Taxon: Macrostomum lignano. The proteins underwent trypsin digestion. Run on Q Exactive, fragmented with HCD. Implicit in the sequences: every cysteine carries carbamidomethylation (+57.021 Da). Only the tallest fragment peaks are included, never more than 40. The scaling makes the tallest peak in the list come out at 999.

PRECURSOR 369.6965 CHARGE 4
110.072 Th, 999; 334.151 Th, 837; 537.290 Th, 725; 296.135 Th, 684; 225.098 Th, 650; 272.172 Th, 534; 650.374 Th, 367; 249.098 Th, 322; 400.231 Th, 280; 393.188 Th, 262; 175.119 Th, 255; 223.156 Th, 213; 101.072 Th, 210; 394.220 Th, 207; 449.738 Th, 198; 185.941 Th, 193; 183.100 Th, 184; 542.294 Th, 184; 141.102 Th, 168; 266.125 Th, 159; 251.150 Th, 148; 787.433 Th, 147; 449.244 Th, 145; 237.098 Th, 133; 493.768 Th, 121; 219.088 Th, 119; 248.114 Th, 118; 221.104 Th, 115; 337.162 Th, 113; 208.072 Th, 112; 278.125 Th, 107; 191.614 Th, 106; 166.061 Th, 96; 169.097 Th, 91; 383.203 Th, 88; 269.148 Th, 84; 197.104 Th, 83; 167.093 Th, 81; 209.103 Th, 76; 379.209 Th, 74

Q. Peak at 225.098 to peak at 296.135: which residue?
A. Between the peaks lies a gap of 71.037, matching alanine (A), for which the residue mass is 71.037.

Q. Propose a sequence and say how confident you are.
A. SHAPPAQHIHQPR (secure, 99%)

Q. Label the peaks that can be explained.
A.
175.119,y1
272.172,y2
400.231,y3
537.290,y4
269.148,y4++
650.374,y5
787.433,y6
394.220,y6++
493.768,y8++
542.294,y9++
225.098,b2
296.135,b3
393.188,b4
383.203,y3-NH3
449.738,y7-NH3++
278.125,b3-H2O
197.104,a2
141.102,internal-AP-CO
169.097,internal-AP
209.103,internal-HA
223.156,internal-HI-CO
251.150,internal-HI
266.125,internal-QH
337.162,internal-AQH
379.209,internal-QHI
101.072,immonium Q
110.072,immonium H

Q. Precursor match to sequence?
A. A theoretical m/z of 369.6958 puts the error at +1.8 ppm.